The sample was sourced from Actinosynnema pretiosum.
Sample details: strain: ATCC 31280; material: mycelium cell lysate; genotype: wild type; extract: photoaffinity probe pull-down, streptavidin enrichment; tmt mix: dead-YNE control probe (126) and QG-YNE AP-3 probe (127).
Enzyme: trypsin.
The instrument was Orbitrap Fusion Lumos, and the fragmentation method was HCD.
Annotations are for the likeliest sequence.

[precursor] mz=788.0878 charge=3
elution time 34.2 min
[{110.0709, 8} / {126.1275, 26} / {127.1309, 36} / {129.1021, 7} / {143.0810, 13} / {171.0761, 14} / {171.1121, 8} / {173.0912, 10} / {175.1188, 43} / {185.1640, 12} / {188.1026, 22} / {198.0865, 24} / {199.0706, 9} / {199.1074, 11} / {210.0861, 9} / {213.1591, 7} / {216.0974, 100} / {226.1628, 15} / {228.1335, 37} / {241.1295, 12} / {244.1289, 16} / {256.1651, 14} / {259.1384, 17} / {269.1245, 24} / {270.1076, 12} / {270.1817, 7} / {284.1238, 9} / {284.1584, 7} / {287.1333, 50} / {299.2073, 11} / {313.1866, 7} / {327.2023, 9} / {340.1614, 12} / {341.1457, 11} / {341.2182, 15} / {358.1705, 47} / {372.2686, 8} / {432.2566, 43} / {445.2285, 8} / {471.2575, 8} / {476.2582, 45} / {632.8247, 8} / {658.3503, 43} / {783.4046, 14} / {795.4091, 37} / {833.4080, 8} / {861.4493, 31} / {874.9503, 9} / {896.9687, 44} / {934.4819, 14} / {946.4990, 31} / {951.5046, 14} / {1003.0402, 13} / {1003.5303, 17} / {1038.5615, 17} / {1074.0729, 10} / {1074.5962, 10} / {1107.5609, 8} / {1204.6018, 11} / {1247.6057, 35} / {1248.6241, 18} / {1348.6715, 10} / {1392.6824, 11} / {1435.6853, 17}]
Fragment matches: 175.1188 y1 +R | 432.2566 y4 +GVT | 658.3503 y6 +PE | 795.4091 y7 +H | 951.5046 y8 +R | 476.2582 y8++ | 632.8247 y11++ +PTD | 783.4046 y14++ +IST | 861.4493 y16++ +GV | 896.9687 y17++ +A | 946.4990 y18++ +V | 1003.0402 y19++ +L | 1038.5615 y20++ +A | 1074.0729 y21++ +A | 216.0974 b2 +NT | 287.1333 b3 +A | 358.1705 b4 +A | 471.2575 b5 +L | 934.4819 y8-NH3 | 1247.6057 y11-NH3 | 1348.6715 y12-NH3 | 1435.6853 y13-NH3 | 198.0865 b2-H2O | 199.0706 b2-NH3 | 269.1245 b3-H2O | 270.1076 b3-NH3 | 340.1614 b4-H2O | 341.1457 b4-NH3 | 188.1026 a2 | 259.1384 a3 | 143.0810 int. AA | 171.1121 int. VA | 173.0912 int. TA | 185.1640 int. LV-CO | 199.1074 int. TP | 213.1591 int. LV | 228.1335 int. VAG | 244.1289 int. TAA | 256.1651 int. AAL | 270.1817 int. GVI | 284.1238 int. PEG | 327.2023 int. VAGV | 341.2182 int. LVAG | 110.0709 H immonium
Best candidate: NTAALVAGVISTPTDRHPEGVTR
Assignment confidence: 99%
Modified residues: none
Share of listed intensity explained: 79%
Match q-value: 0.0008
From protein: biotin carboxylase (KCV87_34620, A0AA45R489)
Residues: 1314-1336
Species: Actinosynnema pretiosum
Precursor neutral mass: 2361.242 Da